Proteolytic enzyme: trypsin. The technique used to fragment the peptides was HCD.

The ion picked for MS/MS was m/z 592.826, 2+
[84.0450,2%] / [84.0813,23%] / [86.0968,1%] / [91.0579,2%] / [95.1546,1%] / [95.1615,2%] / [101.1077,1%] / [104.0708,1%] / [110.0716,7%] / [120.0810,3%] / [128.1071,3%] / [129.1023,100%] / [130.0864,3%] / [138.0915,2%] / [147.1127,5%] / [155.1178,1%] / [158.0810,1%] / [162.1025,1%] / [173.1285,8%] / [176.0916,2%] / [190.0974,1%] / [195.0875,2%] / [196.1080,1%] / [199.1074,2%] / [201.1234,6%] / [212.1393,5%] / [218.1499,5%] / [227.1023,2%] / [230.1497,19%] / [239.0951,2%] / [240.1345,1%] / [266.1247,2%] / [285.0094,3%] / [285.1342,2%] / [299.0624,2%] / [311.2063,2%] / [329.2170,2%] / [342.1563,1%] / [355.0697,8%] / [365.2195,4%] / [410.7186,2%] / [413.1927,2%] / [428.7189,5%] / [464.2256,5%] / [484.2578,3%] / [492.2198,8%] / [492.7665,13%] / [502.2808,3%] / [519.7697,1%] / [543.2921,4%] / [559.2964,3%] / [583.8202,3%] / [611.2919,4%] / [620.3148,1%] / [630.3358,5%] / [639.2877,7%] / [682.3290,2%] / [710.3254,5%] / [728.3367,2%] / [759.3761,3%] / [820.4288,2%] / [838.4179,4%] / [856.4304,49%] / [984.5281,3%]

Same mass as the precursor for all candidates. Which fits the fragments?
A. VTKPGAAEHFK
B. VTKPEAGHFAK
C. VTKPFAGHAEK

Best fit: B
How many b and y ions match? 10 for A, 18 for B and 11 for C.

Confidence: 99%
Interpreted peaks:
ion	m/z
imm(E-H2O)	84.0450
imm(K-NH3)	84.0813
imm(K)	101.1077
imm(H)	110.0716
imm(F)	120.0810
y1-H2O	129.1023
y1-NH3	130.0864
y1	147.1127
a2	173.1285
b2	201.1234
y2	218.1499
AGH internal	266.1247
b3-H2O	311.2063
b3	329.2170
GHF internal	342.1563
y3	365.2195
b8^2	410.7186
AGHF internal	413.1927
y8^2	428.7189
b9^2	484.2578
PEAGH internal	492.2198
y9^2	492.7665
y4	502.2808
b10^2	519.7697
y10^2	543.2921
y5	559.2964
precursor-H2O^2	583.8202
y6	630.3358
PEAGHF internal	639.2877
y7	759.3761
b8	820.4288
y8-H2O	838.4179
y8	856.4304
y9	984.5281